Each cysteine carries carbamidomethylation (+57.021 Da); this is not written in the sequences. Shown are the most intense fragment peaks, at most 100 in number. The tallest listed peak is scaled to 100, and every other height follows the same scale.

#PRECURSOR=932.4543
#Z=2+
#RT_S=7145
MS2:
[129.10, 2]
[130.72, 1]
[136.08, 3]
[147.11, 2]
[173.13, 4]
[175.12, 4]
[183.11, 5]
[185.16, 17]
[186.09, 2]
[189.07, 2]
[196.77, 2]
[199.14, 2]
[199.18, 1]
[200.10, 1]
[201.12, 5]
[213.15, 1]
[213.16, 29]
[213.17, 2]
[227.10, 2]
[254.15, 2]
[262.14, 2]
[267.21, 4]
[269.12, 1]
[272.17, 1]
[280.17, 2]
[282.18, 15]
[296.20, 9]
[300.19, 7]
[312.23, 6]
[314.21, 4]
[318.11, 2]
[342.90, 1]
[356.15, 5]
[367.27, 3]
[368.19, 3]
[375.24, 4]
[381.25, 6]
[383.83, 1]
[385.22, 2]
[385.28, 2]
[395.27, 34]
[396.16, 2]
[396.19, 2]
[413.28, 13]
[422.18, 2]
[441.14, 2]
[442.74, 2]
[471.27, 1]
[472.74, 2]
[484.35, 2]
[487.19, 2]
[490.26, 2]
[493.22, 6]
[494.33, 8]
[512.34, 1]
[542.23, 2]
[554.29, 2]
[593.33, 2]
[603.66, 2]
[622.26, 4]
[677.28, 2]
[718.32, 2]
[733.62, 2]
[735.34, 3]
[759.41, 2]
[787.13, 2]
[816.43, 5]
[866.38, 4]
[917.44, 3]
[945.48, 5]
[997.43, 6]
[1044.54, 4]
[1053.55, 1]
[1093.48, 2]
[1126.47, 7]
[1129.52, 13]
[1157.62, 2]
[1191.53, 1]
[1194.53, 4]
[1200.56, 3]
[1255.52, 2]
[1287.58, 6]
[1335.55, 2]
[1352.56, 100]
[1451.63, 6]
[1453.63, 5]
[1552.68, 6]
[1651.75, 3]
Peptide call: IVVTVPEEMMLEACSR
Confidence: 0.99
PTMs: only the fixed ones; Chemical formula: C78H134N20O26S3; Calculated mass: 1862.8940 Da; Precursor error: +0.0 ppm; Intensity explained: 68%; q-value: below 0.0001; Protein match: Tyrosine aminotransferase (tat, A0A8P4GPP5); Position in protein: 476-491; Precursor neutral mass: 1862.894 Da; Order taken from the database: I1-V2, C14-S15
Assigned peaks:
1352.56,y11
395.27,b4-H2O
213.16,b2
185.16,a2
282.18,int. VVT-H2O
413.28,b4
494.33,b5-H2O
300.19,int. VVT
1126.47,y9
1552.68,y13
312.23,b3
997.43,y8
1451.63,y12
493.22,y4
183.11,int. VT-H2O
356.15,int. PEE
201.12,int. VT
622.26,y5
866.38,y7
173.13,int. VT-CO
175.12,y1
735.34,y6
1651.75,y14
1255.52,y10
385.28,a4
227.10,int. PE
487.19,int. PEEM
422.18,y3
1335.55,y11-NH3
199.14,int. VV
484.35,a5
718.32,y6-NH3
512.34,b5
Likely interfering peptide: AGANVMQTFTFYASDDK (2+), giving y1 147.11, b3 200.10, y2 262.14, y9 1093.48, y10 1194.53, y12 1453.63

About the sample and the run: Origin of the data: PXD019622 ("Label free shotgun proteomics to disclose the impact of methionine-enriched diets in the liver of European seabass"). Taxonomy: Dicentrarchus labrax. Recorded for this sample: material: liver; time: 85 days of feeding. Digest: trypsin. Spectra from Q Exactive.